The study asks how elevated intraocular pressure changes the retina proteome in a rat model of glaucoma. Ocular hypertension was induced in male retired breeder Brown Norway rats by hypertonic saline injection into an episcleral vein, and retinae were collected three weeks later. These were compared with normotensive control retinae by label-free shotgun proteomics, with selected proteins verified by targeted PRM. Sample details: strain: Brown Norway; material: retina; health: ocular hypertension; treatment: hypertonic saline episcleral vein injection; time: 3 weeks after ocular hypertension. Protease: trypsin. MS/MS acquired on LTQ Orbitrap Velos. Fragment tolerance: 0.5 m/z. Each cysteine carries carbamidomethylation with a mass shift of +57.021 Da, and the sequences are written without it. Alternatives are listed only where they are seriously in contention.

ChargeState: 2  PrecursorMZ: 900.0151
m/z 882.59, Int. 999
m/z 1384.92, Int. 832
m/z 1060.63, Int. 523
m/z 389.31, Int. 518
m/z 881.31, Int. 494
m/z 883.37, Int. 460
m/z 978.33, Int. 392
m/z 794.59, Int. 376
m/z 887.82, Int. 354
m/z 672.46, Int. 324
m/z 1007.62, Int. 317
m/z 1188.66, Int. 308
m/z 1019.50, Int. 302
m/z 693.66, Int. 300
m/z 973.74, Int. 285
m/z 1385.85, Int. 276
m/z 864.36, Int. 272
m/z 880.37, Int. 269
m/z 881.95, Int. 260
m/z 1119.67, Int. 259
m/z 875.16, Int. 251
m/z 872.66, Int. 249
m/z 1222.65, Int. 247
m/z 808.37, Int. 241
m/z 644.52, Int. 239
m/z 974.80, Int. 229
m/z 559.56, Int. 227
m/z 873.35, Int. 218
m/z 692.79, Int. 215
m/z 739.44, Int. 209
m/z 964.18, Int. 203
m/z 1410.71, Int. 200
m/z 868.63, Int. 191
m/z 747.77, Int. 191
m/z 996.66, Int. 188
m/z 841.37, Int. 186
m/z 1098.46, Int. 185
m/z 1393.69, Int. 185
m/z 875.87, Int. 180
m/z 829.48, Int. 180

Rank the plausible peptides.
ALTEPVQSTSLIGILTR (very high, 99%)

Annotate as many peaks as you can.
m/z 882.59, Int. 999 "none"
m/z 1384.92, Int. 832 "y13"
m/z 1060.63, Int. 523 "y10"
m/z 389.31, Int. 518 "y3"
m/z 881.31, Int. 494 "none"
m/z 883.37, Int. 460 "none"
m/z 978.33, Int. 392 "none"
m/z 794.59, Int. 376 "none"
m/z 887.82, Int. 354 "none"
m/z 672.46, Int. 324 "y6"
m/z 1007.62, Int. 317 "none"
m/z 1188.66, Int. 308 "y11"
m/z 1019.50, Int. 302 "none"
m/z 693.66, Int. 300 "none"
m/z 973.74, Int. 285 "y9"
m/z 1385.85, Int. 276 "y13 iso1"
m/z 864.36, Int. 272 "none"
m/z 880.37, Int. 269 "none"
m/z 881.95, Int. 260 "none"
m/z 1119.67, Int. 259 "none"
m/z 875.16, Int. 251 "none"
m/z 872.66, Int. 249 "y8"
m/z 1222.65, Int. 247 "b12-H2O"
m/z 808.37, Int. 241 "b8-H2O or y15++"
m/z 644.52, Int. 239 "y12++"
m/z 974.80, Int. 229 "none"
m/z 559.56, Int. 227 "y5"
m/z 873.35, Int. 218 "none"
m/z 692.79, Int. 215 "none"
m/z 739.44, Int. 209 "b7"
m/z 964.18, Int. 203 "none"
m/z 1410.71, Int. 200 "b14"
m/z 868.63, Int. 191 "none"
m/z 747.77, Int. 191 "none"
m/z 996.66, Int. 188 "b10-H2O"
m/z 841.37, Int. 186 "none"
m/z 1098.46, Int. 185 "none"
m/z 1393.69, Int. 185 "b14-NH3"
m/z 875.87, Int. 180 "none"
m/z 829.48, Int. 180 "none"

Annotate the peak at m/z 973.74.
The m/z 973.74 peak is y9, meaning the last 9 residues (TSLIGILTR), charge 1+.

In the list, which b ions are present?
b7 and b14.